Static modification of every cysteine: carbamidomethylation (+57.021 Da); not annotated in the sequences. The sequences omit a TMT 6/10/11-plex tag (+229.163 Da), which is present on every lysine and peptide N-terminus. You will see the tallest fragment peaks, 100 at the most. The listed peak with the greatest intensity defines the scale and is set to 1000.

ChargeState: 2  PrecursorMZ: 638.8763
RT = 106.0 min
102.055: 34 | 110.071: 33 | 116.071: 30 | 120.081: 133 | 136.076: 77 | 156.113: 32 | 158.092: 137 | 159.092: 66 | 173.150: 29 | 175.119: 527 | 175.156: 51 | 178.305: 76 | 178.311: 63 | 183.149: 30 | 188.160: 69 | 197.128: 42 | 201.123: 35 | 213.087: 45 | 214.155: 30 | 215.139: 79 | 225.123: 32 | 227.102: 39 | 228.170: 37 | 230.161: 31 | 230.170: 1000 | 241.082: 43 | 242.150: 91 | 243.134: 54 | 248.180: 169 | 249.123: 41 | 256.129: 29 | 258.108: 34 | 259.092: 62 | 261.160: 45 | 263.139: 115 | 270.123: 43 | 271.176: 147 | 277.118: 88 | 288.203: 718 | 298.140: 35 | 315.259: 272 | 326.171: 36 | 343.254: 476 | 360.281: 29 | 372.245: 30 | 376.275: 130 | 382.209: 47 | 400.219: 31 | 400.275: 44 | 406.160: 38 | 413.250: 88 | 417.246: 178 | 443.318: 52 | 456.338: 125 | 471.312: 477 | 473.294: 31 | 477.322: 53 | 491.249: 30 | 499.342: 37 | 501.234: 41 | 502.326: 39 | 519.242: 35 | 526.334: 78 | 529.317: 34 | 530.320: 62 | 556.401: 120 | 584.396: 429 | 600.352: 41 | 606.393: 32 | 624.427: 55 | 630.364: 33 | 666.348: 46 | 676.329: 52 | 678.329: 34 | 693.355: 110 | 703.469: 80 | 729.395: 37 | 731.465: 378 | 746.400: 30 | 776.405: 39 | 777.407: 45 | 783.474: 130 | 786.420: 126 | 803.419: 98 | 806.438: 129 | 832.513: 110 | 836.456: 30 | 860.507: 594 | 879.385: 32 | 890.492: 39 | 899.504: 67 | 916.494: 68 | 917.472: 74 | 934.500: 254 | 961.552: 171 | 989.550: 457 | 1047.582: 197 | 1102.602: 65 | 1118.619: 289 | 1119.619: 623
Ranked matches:
1. LQLFEELR (prob. 99%)
Modifications: only the fixed ones | Chemical formula: C56[13C]4H98N13[15N]O16 | Error: -0.7 ppm | Share of listed intensity explained: 65% | Cleavages seen: 7 of 7 | Source protein: Pyruvate kinase PKM (Pkm, P52480) | Organism: Mus musculus
Fragment ions: tag ion at 230.17, y2+ at 288.20, b5+ at 860.51, y1+ at 175.12, b2+ at 471.31, b1+ at 343.25, b6+ at 989.55, b3+ at 584.40, b4+ at 731.47, a1+ at 315.26, y7+ at 934.50, y3+ at 417.25, a6+ at 961.55, y2-NH3+ at 271.18, y1-NH3+ at 158.09, immonium F at 120.08, y6+ at 806.44, a3+ at 556.40, y5+ at 693.36, a5+ at 832.51, int. QL at 242.15, int. FE at 277.12, a4+ at 703.47, int. EL-CO at 215.14, y7-NH3+ at 917.47, y7-H2O+ at 916.49, int. EE at 259.09, int. EL at 243.13, a2+ at 443.32, y5-NH3+ at 676.33, int. LF at 261.16, int. EE-H2O at 241.08, int. FE-CO at 249.12, int. FEE at 406.16, int. LFEE at 519.24, immonium E at 102.06, precursor-NH3++ at 630.36, int. EL-H2O at 225.12, y3-NH3+ at 400.22, int. QL-CO at 214.16

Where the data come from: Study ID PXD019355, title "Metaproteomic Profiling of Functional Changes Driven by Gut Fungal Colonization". The material is from Mus musculus. Experimental condition: material: jejunal tissue. The digesting enzyme was trypsin. Fragmentation was carried out by HCD, with Orbitrap Fusion Lumos as the instrument.